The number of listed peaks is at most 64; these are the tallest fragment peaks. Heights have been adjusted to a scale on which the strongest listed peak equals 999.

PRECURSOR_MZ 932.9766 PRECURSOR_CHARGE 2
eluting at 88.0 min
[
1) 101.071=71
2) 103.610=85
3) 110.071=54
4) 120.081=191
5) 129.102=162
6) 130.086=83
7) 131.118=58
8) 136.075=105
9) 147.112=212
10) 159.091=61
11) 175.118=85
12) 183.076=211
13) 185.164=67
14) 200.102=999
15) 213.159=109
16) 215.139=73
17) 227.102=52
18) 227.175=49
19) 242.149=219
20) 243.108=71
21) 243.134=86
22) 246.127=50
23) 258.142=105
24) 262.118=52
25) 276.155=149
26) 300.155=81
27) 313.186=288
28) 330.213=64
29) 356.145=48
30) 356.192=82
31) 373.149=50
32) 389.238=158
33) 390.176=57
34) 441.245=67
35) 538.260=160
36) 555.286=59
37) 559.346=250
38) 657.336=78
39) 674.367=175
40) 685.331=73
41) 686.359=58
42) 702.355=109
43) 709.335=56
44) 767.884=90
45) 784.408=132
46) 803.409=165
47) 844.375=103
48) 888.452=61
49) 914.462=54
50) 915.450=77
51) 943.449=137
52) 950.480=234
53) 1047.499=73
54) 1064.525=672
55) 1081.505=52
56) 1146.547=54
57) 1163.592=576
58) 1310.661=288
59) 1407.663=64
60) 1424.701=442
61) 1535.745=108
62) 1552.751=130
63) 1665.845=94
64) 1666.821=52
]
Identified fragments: 147.112 y1, 276.155 y2, 389.238 y3, 559.346 y5, 674.367 y6, 803.409 y7, 950.480 y8, 1064.525 y9, 1163.592 y10, 1310.661 y11, 1424.701 y12, 1552.751 y13, 1665.845 y14, 200.102 b2, 313.186 b3, 441.245 b4, 555.286 b5, 702.355 b6, 129.102 y1-H2O, 130.086 y1-NH3, 258.142 y2-H2O, 1047.499 y9-NH3, 1407.663 y12-NH3, 1535.745 y13-NH3, 767.884 y13-H2O++, 888.452 y15-H2O++, 183.076 b2-NH3, 538.260 b5-NH3, 685.331 b6-NH3, 215.139 int. IE-CO, 227.175 int. LI, 242.149 int. QL, 243.108 int. QN, 243.134 int. IE, 262.118 int. NF, 356.192 int. LQN, 390.176 int. QNF, 101.071 imm(Q), 120.081 imm(F)
Sequence: AQLQNFVNFEDGLIEK
Match probability: 99%
Mods: none | Calculated mass: 1863.9367 Da | Mass error: +1.1 ppm | Intensity explained: 80% | Source protein: GDSL esterase/lipase (AXG93_3524s1180, A0A176WTA8) | Protein positions: 134-149 | Organism: Marchantia polymorpha | Stretches of unproven order: A1-Q2, G12-L13

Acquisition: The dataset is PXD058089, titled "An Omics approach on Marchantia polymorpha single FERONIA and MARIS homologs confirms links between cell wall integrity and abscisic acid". The sample analysed here came from Marchantia polymorpha. Sample details: run type: fraction series; material: thallus with rhizoids; pooled conditions: Tak-1, Tak-2, Mpfer-1, Mpmri-1; extract: strong cation exchange fractionation; fraction: SCX fraction 8. The enzyme used for digestion was trypsin. The mass spectrometer used was Q Exactive Plus, with HCD as the fragmentation method.